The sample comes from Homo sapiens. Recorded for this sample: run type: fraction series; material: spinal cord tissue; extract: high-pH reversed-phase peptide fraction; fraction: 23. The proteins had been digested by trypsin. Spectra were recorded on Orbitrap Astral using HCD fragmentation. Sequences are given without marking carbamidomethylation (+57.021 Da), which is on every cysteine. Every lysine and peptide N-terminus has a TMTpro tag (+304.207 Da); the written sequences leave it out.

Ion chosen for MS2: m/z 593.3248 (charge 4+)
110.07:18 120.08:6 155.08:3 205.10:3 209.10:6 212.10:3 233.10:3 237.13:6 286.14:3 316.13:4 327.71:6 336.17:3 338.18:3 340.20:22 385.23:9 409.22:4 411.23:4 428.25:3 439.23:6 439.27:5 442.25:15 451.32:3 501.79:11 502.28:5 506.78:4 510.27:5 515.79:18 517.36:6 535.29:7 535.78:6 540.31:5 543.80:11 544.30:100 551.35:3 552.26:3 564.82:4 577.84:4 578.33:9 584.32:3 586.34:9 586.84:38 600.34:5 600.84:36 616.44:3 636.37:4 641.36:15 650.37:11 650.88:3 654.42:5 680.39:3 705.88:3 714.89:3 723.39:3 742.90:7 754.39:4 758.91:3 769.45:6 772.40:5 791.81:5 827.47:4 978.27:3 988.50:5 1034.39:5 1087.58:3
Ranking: {"VIHDNFGIVEGLMTTVHAI": "high, 99%"}
PTMs: only the fixed ones; Monoisotopic mass: 2369.2738 Da; Precursor error: -1.6 ppm; Explained intensity: 67%; Source protein: Glyceraldehyde-3-phosphate dehydrogenase (GAPDH, P04406); Location: 163-181; Species: Homo sapiens; Measured neutral mass: 2369.270 Da; Specificity: one end was not made by the enzyme; Order not shown by the fragments: V1-I2, G11-L12, A18-I19
Ion assignments:
544.30  b7++
600.84  b8++
340.20  y3
515.79  b6++
110.07  imm(H)
442.25  b5++
641.36  y6
650.37  b9++
385.23  b4++
535.29  b7-H2O++
120.08  imm(F)
327.71  b3++
439.23  int. TTVH
535.78  b7-NH3++
209.10  int. HA
517.36  b2
769.45  b4
237.13  int. VH
654.42  b3
439.27  y4
540.31  y5
772.40  y7
754.39  y7-H2O
409.22  int. TVHA
506.78  b6-H2O++
338.18  int. TVH
1087.58  b7
286.14  int. VEG
705.88  b10-H2O++
205.10  int. FG
233.10  int. MT
723.39  b17+++
714.89  b10++